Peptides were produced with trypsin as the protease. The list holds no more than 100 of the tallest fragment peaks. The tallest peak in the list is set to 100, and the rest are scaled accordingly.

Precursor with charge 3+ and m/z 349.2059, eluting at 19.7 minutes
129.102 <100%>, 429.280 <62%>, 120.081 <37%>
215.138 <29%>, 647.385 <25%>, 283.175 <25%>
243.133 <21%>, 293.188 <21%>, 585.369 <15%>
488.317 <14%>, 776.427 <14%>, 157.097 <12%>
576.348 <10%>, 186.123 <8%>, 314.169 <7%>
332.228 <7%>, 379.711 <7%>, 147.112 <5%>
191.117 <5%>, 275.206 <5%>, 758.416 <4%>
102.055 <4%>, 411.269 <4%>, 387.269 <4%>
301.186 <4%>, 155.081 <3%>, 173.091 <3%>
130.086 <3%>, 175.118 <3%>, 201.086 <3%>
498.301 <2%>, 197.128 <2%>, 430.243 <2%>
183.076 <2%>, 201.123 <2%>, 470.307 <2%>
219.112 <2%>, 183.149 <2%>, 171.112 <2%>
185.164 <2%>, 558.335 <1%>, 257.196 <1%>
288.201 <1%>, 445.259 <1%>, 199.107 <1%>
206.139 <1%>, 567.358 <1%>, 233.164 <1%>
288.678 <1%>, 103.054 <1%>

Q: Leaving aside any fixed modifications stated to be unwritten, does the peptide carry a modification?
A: The answer is no.

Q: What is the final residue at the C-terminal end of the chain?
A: Lysine, written K.

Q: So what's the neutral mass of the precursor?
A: 1044.596 Da [(m/z − 1.00728) × 3].

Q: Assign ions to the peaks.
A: 147.112 [y_1 +K] | 275.206 [y_2 +K] | 332.228 [y_3 +G] | 429.280 [y_4 +P] | 576.348 [y_5 +F] | 288.678 [y_5^2] | 647.385 [y_6 +A] | 776.427 [y_7 +E] | 445.259 [y_8^2 +L] | 157.097 [b_2 +GV] | 130.086 [y_1-NH3] | 257.196 [y_2-H2O] | 411.269 [y_4-H2O] | 758.416 [y_7-H2O] | 379.711 [y_7-H2O^2] | 129.102 [a_2] | 155.081 [internal PG] | 173.091 [internal EA-CO] | 183.076 [internal EA-H2O] | 186.123 [internal GK] | 191.117 [internal AF-CO] | 201.086 [internal EA] | 215.138 [internal LE-CO] | 219.112 [internal AF] | 243.133 [internal LE] | 283.175 [internal PGK] | 314.169 [internal LEA] | 430.243 [internal FPGK] | 102.055 [Imm-E] | 120.081 [Imm-F]

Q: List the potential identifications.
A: GVLEAFPGKK, 0.99

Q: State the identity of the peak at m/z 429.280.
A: The ion observed at m/z 429.280 is y_4. It represents the last 4 residues (PGKK), charge 1+.

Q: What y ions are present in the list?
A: y1, y2, y3, y4, y5, y6, y7 and y8.

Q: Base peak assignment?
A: The peak at m/z 129.102 is the ion a_2, which here means the first 2 residues (GV), charge 1+, minus CO.

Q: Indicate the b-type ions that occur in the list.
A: b2.